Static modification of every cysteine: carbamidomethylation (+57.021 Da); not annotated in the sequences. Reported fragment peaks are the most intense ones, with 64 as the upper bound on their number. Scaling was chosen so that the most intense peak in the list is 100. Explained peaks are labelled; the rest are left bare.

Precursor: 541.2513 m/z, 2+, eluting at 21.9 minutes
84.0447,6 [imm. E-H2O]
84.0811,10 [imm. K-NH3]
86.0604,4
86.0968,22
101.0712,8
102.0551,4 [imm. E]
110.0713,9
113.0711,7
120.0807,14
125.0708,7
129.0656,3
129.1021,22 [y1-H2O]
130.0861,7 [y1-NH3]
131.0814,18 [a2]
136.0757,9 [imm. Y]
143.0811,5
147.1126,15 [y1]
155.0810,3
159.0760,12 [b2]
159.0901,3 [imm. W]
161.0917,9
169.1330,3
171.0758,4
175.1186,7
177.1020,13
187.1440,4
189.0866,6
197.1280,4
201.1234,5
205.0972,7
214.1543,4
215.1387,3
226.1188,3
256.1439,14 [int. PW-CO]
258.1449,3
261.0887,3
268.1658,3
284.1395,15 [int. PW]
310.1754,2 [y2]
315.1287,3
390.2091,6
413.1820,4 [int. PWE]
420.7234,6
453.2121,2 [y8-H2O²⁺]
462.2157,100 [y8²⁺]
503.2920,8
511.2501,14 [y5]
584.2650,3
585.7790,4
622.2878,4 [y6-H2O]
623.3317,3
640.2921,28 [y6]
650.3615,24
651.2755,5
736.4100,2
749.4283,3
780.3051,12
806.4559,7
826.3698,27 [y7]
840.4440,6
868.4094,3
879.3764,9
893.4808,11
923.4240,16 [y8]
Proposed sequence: GTPWEGGSYK (99%)
Chemical formula: C49H68N12O16; Theoretical neutral mass: 1080.4876 Da; Matched intensity: 55%; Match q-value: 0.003; Residues whose order the peaks leave open: G1-T2, G6-S8

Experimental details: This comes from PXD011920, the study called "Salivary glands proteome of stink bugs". Sample details: material: salivary glands (mature females); extract: soluble protein, trypsin digest. enzyme=trypsin. Measurements were performed with Q Exactive Plus as the instrument.